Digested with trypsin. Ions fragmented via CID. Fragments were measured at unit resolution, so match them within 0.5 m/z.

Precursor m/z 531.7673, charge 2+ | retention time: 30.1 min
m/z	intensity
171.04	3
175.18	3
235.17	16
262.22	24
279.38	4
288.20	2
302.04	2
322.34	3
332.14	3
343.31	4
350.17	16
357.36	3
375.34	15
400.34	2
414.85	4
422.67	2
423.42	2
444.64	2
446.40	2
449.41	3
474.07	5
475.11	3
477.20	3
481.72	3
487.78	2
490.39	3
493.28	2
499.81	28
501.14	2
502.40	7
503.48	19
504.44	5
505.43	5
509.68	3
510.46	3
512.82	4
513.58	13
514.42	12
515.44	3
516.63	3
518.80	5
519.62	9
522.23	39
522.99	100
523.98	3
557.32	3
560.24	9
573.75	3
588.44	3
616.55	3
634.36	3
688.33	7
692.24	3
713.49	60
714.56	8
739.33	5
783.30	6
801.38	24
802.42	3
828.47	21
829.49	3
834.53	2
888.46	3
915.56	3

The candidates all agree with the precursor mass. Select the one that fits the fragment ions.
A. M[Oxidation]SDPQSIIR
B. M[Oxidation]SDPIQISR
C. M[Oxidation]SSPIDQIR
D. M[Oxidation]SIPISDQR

Pick B, M[Oxidation]SDPIQISR.

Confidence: near certain, 99%
Labelled peaks: parent-H2O++ (522.99), y6 (713.49), b7 (801.38), y2 (262.22), y7 (828.47), y4 (503.48), b3 (350.17), b2 (235.17), y3 (375.34), b5 (560.24), y6 iso1 (714.56), b6 (688.33), y4 iso1 (504.44), y1 (175.18), y8 (915.56), b3-H2O (332.14), b7 iso1 (802.42), y7 iso1 (829.49), b8 (888.46)